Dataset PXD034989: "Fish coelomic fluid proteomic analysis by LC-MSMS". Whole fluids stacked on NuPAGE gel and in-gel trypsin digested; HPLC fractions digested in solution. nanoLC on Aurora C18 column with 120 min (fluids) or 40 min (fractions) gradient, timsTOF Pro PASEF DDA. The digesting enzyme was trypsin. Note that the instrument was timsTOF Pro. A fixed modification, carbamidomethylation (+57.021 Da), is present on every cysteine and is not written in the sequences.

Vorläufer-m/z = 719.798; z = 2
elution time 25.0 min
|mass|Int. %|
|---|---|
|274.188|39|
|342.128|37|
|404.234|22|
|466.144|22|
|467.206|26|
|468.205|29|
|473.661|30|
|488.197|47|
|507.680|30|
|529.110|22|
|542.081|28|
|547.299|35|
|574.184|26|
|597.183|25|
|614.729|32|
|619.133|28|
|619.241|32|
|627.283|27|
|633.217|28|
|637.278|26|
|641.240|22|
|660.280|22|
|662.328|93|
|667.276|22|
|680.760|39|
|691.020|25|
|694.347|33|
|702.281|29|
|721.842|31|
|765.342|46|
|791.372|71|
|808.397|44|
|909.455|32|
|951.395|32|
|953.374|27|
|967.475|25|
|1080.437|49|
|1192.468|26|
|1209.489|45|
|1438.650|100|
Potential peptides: {"TQEECEDLCVR": "99%"}
Monoisotopic mass: 1437.5864 Da | Intensity explained: 37% | Order not shown by the fragments: T1-Q2, L8-C9, V10-R11
Assigned peaks:
  274.188 y2
  342.128 b3-NH3
  467.206 y7-H2O(2+)
  488.197 b4
  547.299 y4
  660.280 y10-H2O(2+)
  662.328 y5
  791.372 y6
  951.395 y7
  1080.437 y8
  1192.468 y9-NH3
  1209.489 y9